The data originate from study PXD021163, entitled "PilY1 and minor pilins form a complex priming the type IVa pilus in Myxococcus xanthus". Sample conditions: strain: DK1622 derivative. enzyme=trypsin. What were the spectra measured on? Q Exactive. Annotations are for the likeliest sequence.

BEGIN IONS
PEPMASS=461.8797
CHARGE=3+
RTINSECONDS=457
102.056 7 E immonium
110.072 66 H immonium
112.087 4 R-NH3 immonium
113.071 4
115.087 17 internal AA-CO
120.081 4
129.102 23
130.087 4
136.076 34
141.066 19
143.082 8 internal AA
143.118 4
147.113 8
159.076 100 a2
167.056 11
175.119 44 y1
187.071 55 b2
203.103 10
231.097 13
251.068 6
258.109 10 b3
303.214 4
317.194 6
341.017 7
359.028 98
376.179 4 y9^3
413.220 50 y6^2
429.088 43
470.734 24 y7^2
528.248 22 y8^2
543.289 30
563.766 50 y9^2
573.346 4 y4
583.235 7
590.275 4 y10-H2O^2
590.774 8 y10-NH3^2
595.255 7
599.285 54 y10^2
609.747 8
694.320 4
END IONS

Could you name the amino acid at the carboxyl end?
That is arginine (R).

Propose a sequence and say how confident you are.
DAAAN(deam)DHDRIER
Confidence: very strong
Next best: none found